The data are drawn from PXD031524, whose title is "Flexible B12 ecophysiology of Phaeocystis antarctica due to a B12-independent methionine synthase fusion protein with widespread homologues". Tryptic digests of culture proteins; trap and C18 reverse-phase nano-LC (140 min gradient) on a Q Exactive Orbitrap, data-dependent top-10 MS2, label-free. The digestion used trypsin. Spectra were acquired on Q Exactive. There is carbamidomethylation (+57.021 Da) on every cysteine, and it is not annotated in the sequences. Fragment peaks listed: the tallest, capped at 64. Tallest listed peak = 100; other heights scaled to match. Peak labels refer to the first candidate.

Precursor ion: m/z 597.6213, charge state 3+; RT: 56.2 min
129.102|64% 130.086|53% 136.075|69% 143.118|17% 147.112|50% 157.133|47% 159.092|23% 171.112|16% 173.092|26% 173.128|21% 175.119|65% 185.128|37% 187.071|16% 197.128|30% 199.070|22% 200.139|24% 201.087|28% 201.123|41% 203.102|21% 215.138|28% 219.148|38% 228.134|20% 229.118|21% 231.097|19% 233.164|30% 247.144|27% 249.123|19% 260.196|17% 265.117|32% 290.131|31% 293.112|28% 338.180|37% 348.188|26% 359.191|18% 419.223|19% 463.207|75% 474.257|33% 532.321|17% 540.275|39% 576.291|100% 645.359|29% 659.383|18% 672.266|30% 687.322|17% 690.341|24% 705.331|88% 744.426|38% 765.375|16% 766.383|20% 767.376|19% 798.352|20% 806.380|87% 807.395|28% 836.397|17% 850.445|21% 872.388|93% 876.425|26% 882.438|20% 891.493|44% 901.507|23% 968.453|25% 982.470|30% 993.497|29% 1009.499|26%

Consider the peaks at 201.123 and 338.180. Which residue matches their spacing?
A gap of 137.057 fits histidine (H), residue mass 137.059.

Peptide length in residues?
16 residues in total.

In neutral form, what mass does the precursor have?
1789.842 Da, found by subtracting 1.00728 from the m/z and multiplying the difference by 3.

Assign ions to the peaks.
173.128	a2
175.119	y1
201.123	b2
338.180	b3
463.207	y3
576.291	y4
687.322	y5-H2O
705.331	y5
806.380	y6
836.397	y15-H2O²⁺
872.388	b9

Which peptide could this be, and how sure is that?
TVHGFSGADLTEICQR, probability 99%

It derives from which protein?
Vesicle-fusing ATPase (PANT1444_LOCUS8170, A0A7S0HIX5), residues 670 to 685; it is shared, with other genes numbering 1.